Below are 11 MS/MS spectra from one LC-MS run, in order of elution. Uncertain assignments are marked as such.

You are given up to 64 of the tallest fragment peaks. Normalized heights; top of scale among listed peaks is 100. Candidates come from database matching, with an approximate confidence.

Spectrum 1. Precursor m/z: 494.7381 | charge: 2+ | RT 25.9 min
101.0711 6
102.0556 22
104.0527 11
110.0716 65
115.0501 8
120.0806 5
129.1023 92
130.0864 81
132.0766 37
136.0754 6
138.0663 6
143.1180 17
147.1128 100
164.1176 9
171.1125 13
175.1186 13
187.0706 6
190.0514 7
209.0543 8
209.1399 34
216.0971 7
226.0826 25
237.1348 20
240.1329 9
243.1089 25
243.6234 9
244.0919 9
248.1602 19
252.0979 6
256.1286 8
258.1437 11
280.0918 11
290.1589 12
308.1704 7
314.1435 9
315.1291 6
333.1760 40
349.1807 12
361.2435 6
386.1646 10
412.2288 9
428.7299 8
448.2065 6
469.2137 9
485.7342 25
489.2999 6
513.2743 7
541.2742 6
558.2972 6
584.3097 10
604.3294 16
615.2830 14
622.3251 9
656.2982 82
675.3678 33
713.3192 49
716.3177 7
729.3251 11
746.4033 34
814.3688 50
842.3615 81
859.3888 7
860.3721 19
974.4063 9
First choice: [Formyl]-NLREDGEK (leaning, 80%)
Neutral mass: 987.462 Da
Peaks accounted for:
147.1128: y1
333.1760: y3
448.2065: y4
256.1286: b2
412.2288: b3
541.2742: b4
656.2982: b5
713.3192: b6
842.3615: b7
129.1023: y1-H2O
130.0864: y1-NH3
258.1437: y2-H2O
716.3177: y6-NH3
115.0501: a1
513.2743: a4
814.3688: a7
485.7342: parent-H2O++
102.0556: imm E

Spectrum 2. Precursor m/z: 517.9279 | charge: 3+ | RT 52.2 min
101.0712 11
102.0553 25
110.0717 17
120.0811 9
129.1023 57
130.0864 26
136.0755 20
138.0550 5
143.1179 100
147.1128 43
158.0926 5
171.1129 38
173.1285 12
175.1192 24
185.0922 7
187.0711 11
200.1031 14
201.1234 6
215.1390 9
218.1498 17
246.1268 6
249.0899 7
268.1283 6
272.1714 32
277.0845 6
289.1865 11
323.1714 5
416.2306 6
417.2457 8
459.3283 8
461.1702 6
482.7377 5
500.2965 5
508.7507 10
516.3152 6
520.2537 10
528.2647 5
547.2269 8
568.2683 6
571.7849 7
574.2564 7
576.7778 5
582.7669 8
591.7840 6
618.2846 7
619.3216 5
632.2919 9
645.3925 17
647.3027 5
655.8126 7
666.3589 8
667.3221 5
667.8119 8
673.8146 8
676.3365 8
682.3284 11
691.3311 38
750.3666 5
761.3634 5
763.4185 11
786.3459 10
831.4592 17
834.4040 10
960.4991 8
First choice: AVAQGNLSSADVQAAK with a sodium ion in place of a proton (+21.982 Da) (unlocalised) (fairly confident, 90%)
Neutral mass: 1550.762 Da
Peaks accounted for:
147.1128: y1
218.1498: y2
289.1865: y3
417.2457: y4
516.3152: y5
591.7840: y12++
655.8126: y13++
691.3311: y14++
171.1129: b2
129.1023: y1-H2O
130.0864: y1-NH3
201.1234: y2-NH3
647.3027: y13-NH3++
682.3284: y14-H2O++
143.1179: a2
101.0712: imm Q

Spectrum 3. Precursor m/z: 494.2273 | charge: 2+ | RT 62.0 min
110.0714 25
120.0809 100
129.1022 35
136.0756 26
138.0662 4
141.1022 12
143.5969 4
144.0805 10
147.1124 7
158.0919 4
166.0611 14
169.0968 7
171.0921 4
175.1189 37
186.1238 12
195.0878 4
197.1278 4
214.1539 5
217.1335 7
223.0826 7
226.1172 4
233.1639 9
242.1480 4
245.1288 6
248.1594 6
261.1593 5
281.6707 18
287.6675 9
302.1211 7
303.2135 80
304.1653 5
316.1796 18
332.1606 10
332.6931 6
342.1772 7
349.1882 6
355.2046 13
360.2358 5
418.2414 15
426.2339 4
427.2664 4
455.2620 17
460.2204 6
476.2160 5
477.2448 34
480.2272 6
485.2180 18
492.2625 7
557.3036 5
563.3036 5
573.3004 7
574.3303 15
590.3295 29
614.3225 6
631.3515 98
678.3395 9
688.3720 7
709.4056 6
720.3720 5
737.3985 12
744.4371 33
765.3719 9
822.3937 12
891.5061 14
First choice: [Formyl]-HGSWVMSR (leaning, 70%)
Neutral mass: 986.440 Da
Peaks accounted for:
175.1189: y1
492.2625: y4
678.3395: y5
765.3719: y6
822.3937: y7
166.0611: b1
223.0826: b2
158.0919: y1-NH3
138.0662: a1
195.0878: a2
485.2180: parent-H2O++
110.0714: imm H

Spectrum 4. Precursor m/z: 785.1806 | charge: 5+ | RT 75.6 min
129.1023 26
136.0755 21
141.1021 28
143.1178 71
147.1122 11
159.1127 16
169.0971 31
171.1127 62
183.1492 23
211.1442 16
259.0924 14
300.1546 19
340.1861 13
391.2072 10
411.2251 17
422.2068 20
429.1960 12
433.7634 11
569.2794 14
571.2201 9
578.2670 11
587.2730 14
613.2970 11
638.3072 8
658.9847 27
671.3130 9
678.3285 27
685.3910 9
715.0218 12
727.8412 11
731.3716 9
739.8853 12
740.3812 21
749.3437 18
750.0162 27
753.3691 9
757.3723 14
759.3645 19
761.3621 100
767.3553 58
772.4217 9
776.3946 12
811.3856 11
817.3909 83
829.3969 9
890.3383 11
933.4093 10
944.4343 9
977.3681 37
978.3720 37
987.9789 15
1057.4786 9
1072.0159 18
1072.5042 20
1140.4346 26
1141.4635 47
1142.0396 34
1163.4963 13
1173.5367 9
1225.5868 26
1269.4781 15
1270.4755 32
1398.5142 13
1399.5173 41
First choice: TKGDTPASAAGDTLSVPAPAVQHEDTIKTEC[Propionamide]PNTNEGK (tentative, 40%)
Neutral mass: 3920.867 Da
Peaks accounted for:
147.1122: y1
759.3645: y7
933.4093: y8
1163.4963: y10
753.3691: y13++
761.3621: y20+++
1225.5868: y22++
817.3909: y22+++
829.3969: b9
1072.5042: b12
1173.5367: b13
587.2730: b13++
129.1023: y1-H2O
811.3856: b9-H2O
578.2670: b13-H2O++
678.3285: b15-H2O++
776.3946: b17-H2O++

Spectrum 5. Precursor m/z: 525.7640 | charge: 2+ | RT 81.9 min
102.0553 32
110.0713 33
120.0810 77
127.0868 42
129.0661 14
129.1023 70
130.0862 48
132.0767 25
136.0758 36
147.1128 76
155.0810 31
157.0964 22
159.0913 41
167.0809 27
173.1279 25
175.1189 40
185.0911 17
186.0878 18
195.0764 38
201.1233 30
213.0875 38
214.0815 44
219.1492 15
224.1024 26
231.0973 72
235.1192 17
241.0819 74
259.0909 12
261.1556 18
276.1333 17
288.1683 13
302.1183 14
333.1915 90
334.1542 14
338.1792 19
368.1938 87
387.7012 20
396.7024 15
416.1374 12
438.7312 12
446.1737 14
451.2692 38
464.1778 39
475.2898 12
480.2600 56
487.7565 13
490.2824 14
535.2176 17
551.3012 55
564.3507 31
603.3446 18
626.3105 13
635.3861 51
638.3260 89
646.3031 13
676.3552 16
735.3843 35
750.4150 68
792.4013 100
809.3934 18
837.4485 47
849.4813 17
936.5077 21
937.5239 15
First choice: [Formyl]-GGASDALLYR (fairly confident, 85%)
PTMs: formylation on the N-terminus
Chemical formula: C45H71N13O16
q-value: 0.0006
Neutral mass: 1049.513 Da
Residues whose order the peaks leave open: G1-A3
Peaks accounted for:
175.1189: y1
338.1792: y2
451.2692: y3
564.3507: y4
635.3861: y5
750.4150: y6
837.4485: y7
214.0815: b3
416.1374: b5
186.0878: a3
136.0758: imm Y

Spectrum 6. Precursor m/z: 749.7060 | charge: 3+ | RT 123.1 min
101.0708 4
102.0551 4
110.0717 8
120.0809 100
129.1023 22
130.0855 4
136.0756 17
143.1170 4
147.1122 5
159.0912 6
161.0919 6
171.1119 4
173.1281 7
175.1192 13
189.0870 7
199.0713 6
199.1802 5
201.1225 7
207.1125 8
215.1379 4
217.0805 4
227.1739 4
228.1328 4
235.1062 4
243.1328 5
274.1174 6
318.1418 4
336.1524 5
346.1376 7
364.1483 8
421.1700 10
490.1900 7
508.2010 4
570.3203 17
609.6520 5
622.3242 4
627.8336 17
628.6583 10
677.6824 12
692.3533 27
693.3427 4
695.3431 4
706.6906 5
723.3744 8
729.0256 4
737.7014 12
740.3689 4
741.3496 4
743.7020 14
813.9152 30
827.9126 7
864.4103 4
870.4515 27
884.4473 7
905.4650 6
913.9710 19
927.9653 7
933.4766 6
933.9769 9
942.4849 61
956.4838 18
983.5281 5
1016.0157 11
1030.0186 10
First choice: [Formyl]-TSFGSLKDEDRIFTNLYGR (fairly confident, 90%)
PTMs: formylation on the N-terminus
Chemical formula: C99H151N27O33
Neutral mass: 2246.096 Da
Residues whose order the peaks leave open: K7-D8, N15-G18
Peaks accounted for:
175.1192: y1
622.3242: y5
723.3744: y6
870.4515: y7
983.5281: y8
570.3203: y9++
627.8336: y10++
692.3533: y11++
813.9152: y13++
913.9710: y15++
942.4849: y16++
628.6583: y16+++
1016.0157: y17++
677.6824: y17+++
706.6906: y18+++
217.0805: b2
364.1483: b3
421.1700: b4
508.2010: b5
864.4103: b8
741.3496: y12-NH3++
905.4650: y15-NH3++
933.4766: y16-H2O++
933.9769: y16-NH3++
199.0713: b2-H2O
346.1376: b3-H2O
490.1900: b5-H2O
102.0551: a1
189.0870: a2
336.1524: a3
743.7020: parent-H2O+++
173.1281: internal-SL-CO
201.1225: internal-SL
207.1125: internal-SF-CO
228.1328: internal-NL
235.1062: internal-SF
120.0809: imm F
136.0756: imm Y

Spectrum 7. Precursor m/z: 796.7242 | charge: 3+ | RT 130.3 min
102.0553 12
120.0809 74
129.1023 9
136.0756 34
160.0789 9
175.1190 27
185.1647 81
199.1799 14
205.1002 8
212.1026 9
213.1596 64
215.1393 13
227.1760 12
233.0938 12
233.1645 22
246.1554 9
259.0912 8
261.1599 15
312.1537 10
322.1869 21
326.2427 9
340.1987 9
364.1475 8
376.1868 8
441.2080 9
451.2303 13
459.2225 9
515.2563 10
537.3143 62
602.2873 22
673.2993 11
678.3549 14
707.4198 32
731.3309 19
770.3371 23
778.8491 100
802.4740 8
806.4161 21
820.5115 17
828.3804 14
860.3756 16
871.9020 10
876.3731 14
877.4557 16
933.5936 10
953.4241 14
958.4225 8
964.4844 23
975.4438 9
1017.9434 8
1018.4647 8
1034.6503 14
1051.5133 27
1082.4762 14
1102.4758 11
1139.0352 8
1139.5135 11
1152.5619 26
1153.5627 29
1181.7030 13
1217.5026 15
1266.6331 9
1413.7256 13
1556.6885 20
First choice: MTTEEGNLVFLTSSAQNIEFR with an M+1 precursor (confident, 99%)
PTMs: none
Chemical formula: C103H163N27O36S
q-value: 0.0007
Neutral mass: 2387.151 Da (M+1 peak)
Residues whose order the peaks leave open: M1-T2, T3-L8, F10-L11, N17-I18
Peaks accounted for:
175.1190: y1
322.1869: y2
451.2303: y3
678.3549: y5
806.4161: y6
877.4557: y7
964.4844: y8
1051.5133: y9
1152.5619: y10
233.0938: b2
876.3731: b8
975.4438: b9
958.4225: b9-NH3
205.1002: a2
102.0553: imm E
120.0809: imm F
1153.5627: y10 iso1

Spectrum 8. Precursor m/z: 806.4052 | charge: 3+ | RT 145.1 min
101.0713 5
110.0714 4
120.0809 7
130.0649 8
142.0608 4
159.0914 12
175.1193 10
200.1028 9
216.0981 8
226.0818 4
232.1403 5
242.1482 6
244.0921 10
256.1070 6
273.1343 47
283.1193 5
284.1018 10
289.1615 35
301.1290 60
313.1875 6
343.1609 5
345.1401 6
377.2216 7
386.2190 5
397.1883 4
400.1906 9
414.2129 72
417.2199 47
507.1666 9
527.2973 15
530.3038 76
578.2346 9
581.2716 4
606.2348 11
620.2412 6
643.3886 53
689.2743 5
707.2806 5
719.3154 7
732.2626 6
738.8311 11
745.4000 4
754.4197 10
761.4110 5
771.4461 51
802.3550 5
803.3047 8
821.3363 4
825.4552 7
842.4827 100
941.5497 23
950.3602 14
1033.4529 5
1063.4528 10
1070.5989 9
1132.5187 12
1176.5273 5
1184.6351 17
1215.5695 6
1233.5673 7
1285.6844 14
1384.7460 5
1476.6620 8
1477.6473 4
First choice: NWLLFAC[Trioxidation]HVTNEVAQLIQGGR (fairly confident, 90%)
PTMs: trioxidation on C7
Chemical formula: C106H165N31O32S
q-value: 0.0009
Neutral mass: 2416.194 Da
Residues whose order the peaks leave open: N1-W2, F5-A6
Peaks accounted for:
175.1193: y1
232.1403: y2
289.1615: y3
417.2199: y4
530.3038: y5
643.3886: y6
771.4461: y7
842.4827: y8
941.5497: y9
1070.5989: y10
1184.6351: y11
1285.6844: y12
1384.7460: y13
761.4110: y14++
301.1290: b2
414.2129: b3
527.2973: b4
745.4000: b6
1033.4529: b8
1132.5187: b9
1233.5673: b10
1476.6620: b12
738.8311: b12++
400.1906: y4-NH3
754.4197: y7-NH3
825.4552: y8-NH3
283.1193: b2-H2O
284.1018: b2-NH3
397.1883: b3-NH3
1215.5695: b10-H2O
273.1343: a2
386.2190: a3
200.1028: internal-AQ
216.0981: internal-TN
226.0818: internal-NE-H2O
242.1482: internal-QL
244.0921: internal-NE
313.1875: internal-AQL
343.1609: internal-NEV
345.1401: internal-TNE
507.1666: internal-FAC[Trioxidation]H
101.0713: imm Q
110.0714: imm H
120.0809: imm F
159.0914: imm W

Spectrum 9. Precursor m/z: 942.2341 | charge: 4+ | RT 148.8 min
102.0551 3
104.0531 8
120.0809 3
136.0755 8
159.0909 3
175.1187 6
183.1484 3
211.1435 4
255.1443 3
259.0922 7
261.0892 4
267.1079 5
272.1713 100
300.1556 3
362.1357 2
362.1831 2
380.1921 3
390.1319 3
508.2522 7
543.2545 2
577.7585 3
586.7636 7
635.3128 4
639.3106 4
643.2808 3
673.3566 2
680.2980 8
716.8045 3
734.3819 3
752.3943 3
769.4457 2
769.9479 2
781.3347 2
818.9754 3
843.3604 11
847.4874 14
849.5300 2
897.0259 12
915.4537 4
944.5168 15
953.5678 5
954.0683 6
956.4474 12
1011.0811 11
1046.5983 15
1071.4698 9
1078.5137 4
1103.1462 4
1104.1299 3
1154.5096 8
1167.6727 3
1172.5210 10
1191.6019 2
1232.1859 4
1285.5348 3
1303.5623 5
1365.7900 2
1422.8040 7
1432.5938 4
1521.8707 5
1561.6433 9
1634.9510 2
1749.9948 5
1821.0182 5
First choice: [Formyl]-HTIQGDYIDTMEEIADLVGVRPNILPLVFTDPR (fairly confident, 85%)
PTMs: formylation on the N-terminus
Chemical formula: C168H265N43O53S
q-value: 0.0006
Neutral mass: 3764.907 Da
Residues whose order the peaks leave open: H1-T2, G5-D6, R21-L25, P26-L27, F29-D31
Peaks accounted for:
175.1187: y1
272.1713: y2
635.3128: y5
734.3819: y6
944.5168: y8
769.4457: y13++
818.9754: y14++
847.4874: y15++
897.0259: y16++
953.5678: y17++
1011.0811: y18++
1046.5983: y19++
1103.1462: y20++
1167.6727: y21++
1232.1859: y22++
267.1079: b2
380.1921: b3
508.2522: b4
680.2980: b6
843.3604: b7
956.4474: b8
1071.4698: b9
1172.5210: b10
586.7636: b10++
1303.5623: b11
1432.5938: b12
716.8045: b12++
1561.6433: b13
781.3347: b13++
255.1443: y2-NH3
362.1831: b3-H2O
1154.5096: b10-H2O
577.7585: b10-H2O++
643.2808: b11-H2O++
183.1484: internal-LP-CO
211.1435: internal-LP
259.0922: internal-EE
261.0892: internal-ME
300.1556: internal-IAD
362.1357: internal-TME
390.1319: internal-MEE
673.3566: internal-PLVFTD
102.0551: imm E
104.0531: imm M
120.0809: imm F
136.0755: imm Y
769.9479: y13++ iso1
954.0683: y17++ iso1

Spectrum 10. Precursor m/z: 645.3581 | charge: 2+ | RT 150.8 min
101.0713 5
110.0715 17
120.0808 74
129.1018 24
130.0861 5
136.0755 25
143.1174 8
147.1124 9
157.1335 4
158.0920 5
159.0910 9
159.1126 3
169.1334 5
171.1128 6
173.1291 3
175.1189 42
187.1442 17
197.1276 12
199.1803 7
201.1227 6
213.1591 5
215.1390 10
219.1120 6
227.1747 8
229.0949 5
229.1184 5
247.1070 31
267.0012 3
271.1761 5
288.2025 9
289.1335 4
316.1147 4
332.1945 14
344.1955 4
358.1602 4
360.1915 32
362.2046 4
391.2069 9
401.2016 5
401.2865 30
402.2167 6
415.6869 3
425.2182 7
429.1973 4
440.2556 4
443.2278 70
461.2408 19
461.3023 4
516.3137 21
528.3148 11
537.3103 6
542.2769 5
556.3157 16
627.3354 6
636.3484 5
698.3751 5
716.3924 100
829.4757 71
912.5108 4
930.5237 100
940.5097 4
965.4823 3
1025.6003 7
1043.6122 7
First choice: [Formyl]-AFLTLAEDILR (fairly confident, 90%)
PTMs: formylation on the N-terminus
Chemical formula: C59H96N14O18
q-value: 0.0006
Neutral mass: 1288.702 Da
Residues whose order the peaks leave open: A1-F2, A6-E7
Peaks accounted for:
175.1189: y1
288.2025: y2
401.2865: y3
516.3137: y4
716.3924: y6
829.4757: y7
930.5237: y8
1043.6122: y9
247.1070: b2
360.1915: b3
461.2408: b4
158.0920: y1-NH3
271.1761: y2-NH3
698.3751: y6-H2O
912.5108: y8-H2O
1025.6003: y9-H2O
229.0949: b2-H2O
443.2278: b4-H2O
556.3157: b5-H2O
219.1120: a2
332.1945: a3
636.3484: parent-H2O++
187.1442: internal-LT-CO
197.1276: internal-LT-H2O
199.1803: internal-IL-CO
201.1227: internal-DI-CO
215.1390: internal-LT
227.1747: internal-IL
229.1184: internal-DI
316.1147: internal-AED
344.1955: internal-FLT-H2O
358.1602: internal-EDI
362.2046: internal-FLT
429.1973: internal-LAED
120.0808: imm F

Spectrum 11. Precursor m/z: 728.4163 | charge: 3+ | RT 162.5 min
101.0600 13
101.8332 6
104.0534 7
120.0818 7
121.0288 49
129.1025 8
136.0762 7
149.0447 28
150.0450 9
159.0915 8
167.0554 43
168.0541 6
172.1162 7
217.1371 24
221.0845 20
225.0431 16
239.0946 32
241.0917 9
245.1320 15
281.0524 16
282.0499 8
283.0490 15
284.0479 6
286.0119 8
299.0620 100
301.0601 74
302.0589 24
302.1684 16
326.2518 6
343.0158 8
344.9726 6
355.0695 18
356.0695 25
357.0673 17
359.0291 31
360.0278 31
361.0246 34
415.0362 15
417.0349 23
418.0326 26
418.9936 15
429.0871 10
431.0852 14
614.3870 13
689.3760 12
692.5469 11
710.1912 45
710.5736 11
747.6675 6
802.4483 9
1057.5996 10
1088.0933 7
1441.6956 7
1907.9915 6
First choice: KAMEIAEALGRIPQTVLWR with an M+1 precursor (tentative, 60%)
Neutral mass: 2182.227 Da (M+1 peak)
Peaks accounted for:
802.4483: y6
104.0534: imm M
159.0915: imm W

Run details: The sample comes from Mus musculus. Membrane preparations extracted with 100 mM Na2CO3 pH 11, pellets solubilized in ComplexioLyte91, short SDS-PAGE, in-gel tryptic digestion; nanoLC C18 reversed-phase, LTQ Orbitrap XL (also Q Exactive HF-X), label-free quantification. Sample details: genotype: wild type; material: kidney; extract: integral membrane fraction (carbonate-extracted); time: adult. The proteins were cleaved with trypsin.